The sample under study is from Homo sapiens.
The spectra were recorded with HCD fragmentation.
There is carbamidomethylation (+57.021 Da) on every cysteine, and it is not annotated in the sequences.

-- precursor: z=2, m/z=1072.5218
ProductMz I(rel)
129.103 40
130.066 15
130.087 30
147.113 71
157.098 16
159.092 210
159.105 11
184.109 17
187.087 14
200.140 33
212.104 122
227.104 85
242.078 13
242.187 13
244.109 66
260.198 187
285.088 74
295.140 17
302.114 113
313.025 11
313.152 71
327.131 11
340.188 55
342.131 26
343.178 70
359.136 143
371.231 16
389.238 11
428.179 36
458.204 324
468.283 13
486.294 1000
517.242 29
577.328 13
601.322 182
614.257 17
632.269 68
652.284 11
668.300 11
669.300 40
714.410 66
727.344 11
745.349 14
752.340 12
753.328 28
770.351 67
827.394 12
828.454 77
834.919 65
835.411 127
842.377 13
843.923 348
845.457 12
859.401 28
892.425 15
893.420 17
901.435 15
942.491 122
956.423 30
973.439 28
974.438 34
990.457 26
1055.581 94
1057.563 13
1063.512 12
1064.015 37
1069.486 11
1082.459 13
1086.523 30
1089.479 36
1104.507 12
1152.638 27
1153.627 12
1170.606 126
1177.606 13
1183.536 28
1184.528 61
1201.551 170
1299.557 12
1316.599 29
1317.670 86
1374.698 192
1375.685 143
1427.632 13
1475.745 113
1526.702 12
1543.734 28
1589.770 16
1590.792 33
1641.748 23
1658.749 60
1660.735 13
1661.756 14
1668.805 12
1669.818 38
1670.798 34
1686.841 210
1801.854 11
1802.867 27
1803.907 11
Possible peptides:
  VGWDPNTGFDLNNLDPELK - confident, 99%
Mods: none
Molecular formula: C96H142N24O32
Precursor mass error: +3.2 ppm
Share of listed intensity explained: 84%
Observed mass: 2143.029 Da
Interpreted peaks: y1+ = 147.113, y2+ = 260.198, y3+ = 389.238, y4+ = 486.294, y5+ = 601.322, y6+ = 714.410, y7+ = 828.454, y8+ = 942.491, y9+ = 1055.581, y10+ = 1170.606, y11+ = 1317.670, y12+ = 1374.698, y13+ = 1475.745, y14+ = 1589.770, y15+ = 1686.841, y15++ = 843.923, y16+ = 1801.854, y16++ = 901.435, b2+ = 157.098, b3+ = 343.178, b4+ = 458.204, b6+ = 669.300, b7+ = 770.351, b9+ = 974.438, b10+ = 1089.479, b12+ = 1316.599, b14+ = 1543.734, b15+ = 1658.749, y1-NH3+ = 130.087, y2-H2O+ = 242.187, y3-H2O+ = 371.231, y4-H2O+ = 468.283, y15-NH3+ = 1669.818, y15-H2O++ = 834.919, y15-NH3++ = 835.411, y16-H2O++ = 892.425, b6-NH3+ = 652.284, b7-H2O+ = 752.340, b7-NH3+ = 753.328, b9-H2O+ = 956.423, b11-H2O+ = 1184.528, b12-NH3+ = 1299.557, b14-NH3+ = 1526.702, a2+ = 129.103, parent-H2O++ = 1063.512, parent-NH3++ = 1064.015, int. PN-CO = 184.109, int. PN = 212.104, int. PE = 227.104, int. GW = 244.109, int. PNT-H2O = 295.140, int. WD = 302.114, int. PNT = 313.152, int. DPN = 327.131, int. PEL = 340.188, int. DPE = 342.131, int. GWD = 359.136, int. DPNT = 428.179, int. PNTGF = 517.242, int. PNTGFD = 632.269, immonium W = 159.092